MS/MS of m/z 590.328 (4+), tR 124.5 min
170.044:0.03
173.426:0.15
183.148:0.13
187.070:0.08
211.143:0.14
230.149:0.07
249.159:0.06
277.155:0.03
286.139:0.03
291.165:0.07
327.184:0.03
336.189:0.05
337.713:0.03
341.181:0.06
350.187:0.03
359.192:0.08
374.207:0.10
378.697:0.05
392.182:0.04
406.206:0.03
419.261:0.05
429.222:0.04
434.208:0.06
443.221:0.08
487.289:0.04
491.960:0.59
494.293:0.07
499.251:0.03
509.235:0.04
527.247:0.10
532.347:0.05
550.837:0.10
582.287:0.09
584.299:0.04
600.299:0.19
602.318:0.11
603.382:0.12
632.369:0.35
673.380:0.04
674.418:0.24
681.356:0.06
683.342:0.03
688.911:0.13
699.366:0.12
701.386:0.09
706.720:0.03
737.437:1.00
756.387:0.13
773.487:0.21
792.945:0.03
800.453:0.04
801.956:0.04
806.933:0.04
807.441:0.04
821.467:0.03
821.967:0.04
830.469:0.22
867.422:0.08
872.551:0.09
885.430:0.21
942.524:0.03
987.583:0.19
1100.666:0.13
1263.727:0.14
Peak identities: [(183.148, "int. PL-CO"), (187.070, "int. GE"), (211.143, "int. PL"), (230.149, "b(2)"), (249.159, "int. LY-CO"), (277.155, "int. LY"), (286.139, "int. VGE"), (291.165, "y(3)"), (337.713, "y(7) 2+"), (341.181, "b(3)-H2O"), (350.187, "b(7) 2+"), (359.192, "b(3)"), (374.207, "int. PLY"), (378.697, "b(8) 2+"), (392.182, "int. YLD"), (419.261, "y(4)"), (443.221, "b(9) 2+"), (487.289, "int. PLYL"), (491.960, "y(14) 3+"), (494.293, "y(10) 2+"), (527.247, "int. PGSVGE"), (532.347, "y(5)"), (550.837, "y(11) 2+"), (582.287, "b(6)-H2O"), (600.299, "b(6)"), (602.318, "int. PLYLD"), (603.382, "y(6)"), (632.369, "y(12) 2+"), (674.418, "y(7)"), (681.356, "b(7)-H2O"), (688.911, "y(13) 2+"), (699.366, "b(7)"), (701.386, "int. PLYLDV"), (737.437, "y(14) 2+"), (756.387, "b(8)"), (773.487, "y(8)"), (792.945, "y(15)-H2O 2+"), (801.956, "y(15) 2+"), (821.467, "y(16)-H2O 2+"), (821.967, "y(16)-H2O 2+ isotope"), (830.469, "y(16) 2+"), (867.422, "b(9)-H2O"), (872.551, "y(9)"), (885.430, "b(9)"), (987.583, "y(10)"), (1100.666, "y(11)"), (1263.727, "y(12)")]
Best candidate: TKEPGSVGEPLYLDVVAALKGSK [99%]
Matched intensity: 89%
Cleavages seen: 17 of 22
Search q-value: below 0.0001
Protein: Pyruvate:ferredoxin (Flavodoxin) oxidoreductase (nifJ, A0ABV1D9L2)
Position in protein: 330-352
Organism: Enterocloster hominis
Precursor neutral mass: 2357.283 Da

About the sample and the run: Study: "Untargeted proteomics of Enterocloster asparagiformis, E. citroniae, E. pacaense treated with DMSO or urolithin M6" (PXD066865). Digestion was done with trypsin. Acquired on Orbitrap Fusion.